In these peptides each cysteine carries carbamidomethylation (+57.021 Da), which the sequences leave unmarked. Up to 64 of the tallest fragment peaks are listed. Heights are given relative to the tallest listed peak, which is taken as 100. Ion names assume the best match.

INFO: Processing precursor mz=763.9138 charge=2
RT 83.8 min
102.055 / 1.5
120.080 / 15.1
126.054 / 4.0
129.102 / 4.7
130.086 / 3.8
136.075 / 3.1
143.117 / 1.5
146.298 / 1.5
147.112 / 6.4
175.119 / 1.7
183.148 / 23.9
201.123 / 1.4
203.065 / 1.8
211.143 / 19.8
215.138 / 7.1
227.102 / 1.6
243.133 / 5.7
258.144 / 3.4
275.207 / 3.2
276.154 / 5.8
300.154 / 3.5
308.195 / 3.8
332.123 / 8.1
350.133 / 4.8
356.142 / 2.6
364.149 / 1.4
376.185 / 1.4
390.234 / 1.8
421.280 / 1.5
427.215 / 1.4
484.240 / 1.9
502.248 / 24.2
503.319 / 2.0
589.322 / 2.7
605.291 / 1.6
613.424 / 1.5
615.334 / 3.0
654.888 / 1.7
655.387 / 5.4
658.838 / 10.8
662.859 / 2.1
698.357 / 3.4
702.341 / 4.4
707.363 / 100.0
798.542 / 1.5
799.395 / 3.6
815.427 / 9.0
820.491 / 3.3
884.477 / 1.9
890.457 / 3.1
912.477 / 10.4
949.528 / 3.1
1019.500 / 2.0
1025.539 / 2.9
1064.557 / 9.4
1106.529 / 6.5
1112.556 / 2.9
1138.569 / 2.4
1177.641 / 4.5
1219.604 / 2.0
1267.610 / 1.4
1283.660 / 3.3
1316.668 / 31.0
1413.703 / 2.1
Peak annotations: E immonium = 102.055 | F immonium = 120.080 | y_1-H2O = 129.102 | y_1-NH3 = 130.086 | y_1 = 147.112 | a_2 = 183.148 | int LS = 201.123 | b_2 = 211.143 | int PE = 227.102 | y_2-H2O = 258.144 | y_2 = 276.154 | b_3 = 308.195 | int PEE = 356.142 | int SEF = 364.149 | b_4 = 421.280 | int PLSE = 427.215 | y_4-H2O = 484.240 | y_4 = 502.248 | y_5 = 615.334 | y_11++ = 658.838 | y_12-H2O++ = 698.357 | int PLSEFQ = 702.341 | y_12++ = 707.363 | a_8 = 884.477 | y_7 = 890.457 | b_8 = 912.477 | y_8 = 1019.500 | y_9 = 1106.529 | y_10 = 1219.604 | y_11 = 1316.668
Interpretation: IPPLSEFQIPEEK (confidence 0.90)
Modifications: none
Precursor error: +6.7 ppm
Matched intensity: 72%
From protein: Reticulon-like protein (AXG93_2727s1290, A0A176VCV6)
Position in protein: 451-463
Measured neutral mass: 1525.813 Da
Order not shown by the fragments: F7-Q8, P10-E11
Probably mixed in: DSFLDEGFILDKK/2 at m/z 763.89, with b_2 = 203.065 | y_2 = 275.207 | b_3 = 350.133 | y_3 = 390.234 | y_4 = 503.319 | y_7 = 820.491 | y_8 = 949.528 | y_9 = 1064.557 | y_10 = 1177.641

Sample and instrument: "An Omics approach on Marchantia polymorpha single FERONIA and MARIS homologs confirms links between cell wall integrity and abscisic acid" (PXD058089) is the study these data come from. Source species: Marchantia polymorpha. Conditions of this sample: run type: fraction series; material: thallus with rhizoids; pooled conditions: Tak-1, Tak-2, Mpfer-1, Mpmri-1; extract: strong cation exchange fractionation; fraction: SCX fraction 6. Enzyme used for proteolysis: trypsin. The mass spectrometer used was Q Exactive Plus, with HCD as the fragmentation method.